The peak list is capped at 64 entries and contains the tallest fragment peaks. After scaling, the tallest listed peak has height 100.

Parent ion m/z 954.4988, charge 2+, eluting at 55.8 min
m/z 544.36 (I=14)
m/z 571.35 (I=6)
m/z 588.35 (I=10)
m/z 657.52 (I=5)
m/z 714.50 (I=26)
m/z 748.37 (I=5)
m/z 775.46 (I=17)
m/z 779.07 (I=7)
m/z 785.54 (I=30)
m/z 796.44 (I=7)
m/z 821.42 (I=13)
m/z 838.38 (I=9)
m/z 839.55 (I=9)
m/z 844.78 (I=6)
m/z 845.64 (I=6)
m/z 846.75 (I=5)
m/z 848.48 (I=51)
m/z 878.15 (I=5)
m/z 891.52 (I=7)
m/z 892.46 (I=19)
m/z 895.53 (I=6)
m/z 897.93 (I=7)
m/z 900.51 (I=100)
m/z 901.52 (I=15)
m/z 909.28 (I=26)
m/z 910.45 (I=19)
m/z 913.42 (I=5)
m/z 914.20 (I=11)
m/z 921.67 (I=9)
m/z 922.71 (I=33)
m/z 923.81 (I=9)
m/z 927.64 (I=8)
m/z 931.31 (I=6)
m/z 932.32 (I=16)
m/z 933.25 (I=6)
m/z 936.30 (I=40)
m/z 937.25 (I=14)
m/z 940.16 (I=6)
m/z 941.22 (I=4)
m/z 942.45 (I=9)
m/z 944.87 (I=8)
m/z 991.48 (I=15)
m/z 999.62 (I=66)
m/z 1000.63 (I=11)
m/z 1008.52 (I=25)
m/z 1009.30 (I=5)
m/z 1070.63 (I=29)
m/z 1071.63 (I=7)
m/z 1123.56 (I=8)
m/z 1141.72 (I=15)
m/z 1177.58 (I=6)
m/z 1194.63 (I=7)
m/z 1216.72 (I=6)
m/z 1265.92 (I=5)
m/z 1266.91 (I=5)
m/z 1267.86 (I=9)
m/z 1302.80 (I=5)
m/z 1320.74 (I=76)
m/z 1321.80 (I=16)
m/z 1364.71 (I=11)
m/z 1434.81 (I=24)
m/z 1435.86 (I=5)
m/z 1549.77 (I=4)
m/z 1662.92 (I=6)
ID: IVNM(diox)NYAAVDAGINALVK (85%)
Modified residues: dioxidation on M4
Organism: Clostridioides difficile
Identified fragments: {"y9": 900.51, "y10": 999.62, "y16^2+": 848.48, "y8": 785.54, "y11": 1070.63, "y7": 714.50, "b9": 1008.52, "b8-NH3": 892.46, "y12": 1141.72, "b9-NH3": 991.48, "y9 13C": 901.52, "y5": 544.36, "b7-NH3": 821.42, "y10 13C": 1000.63, "b13": 1364.71, "y16-H2O^2+": 839.55, "b7": 838.38, "b10": 1123.56, "b8-H2O": 891.52, "b11": 1194.63, "y11 13C": 1071.63, "y17^2+": 897.93, "b16": 1662.92, "y12^2+": 571.35, "b11-NH3": 1177.58, "y6": 657.52, "b15": 1549.77}

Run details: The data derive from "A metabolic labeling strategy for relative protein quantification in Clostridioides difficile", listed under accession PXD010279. Sampled organism(s): Clostridioides difficile 630. Conditions of this sample: strain: 630Δerm; material: cells; extract: cytosolic protein fraction; medium: brain heart infusion (BHI) complex medium; time: early stationary phase; internal standard: 15N-labelled cells grown on 15N-CDCM. The peptides come from proteins digested with trypsin. Fragmentation: CID; instrument: LTQ Orbitrap Velos. Expect fragment mass errors of up to 0.5 m/z.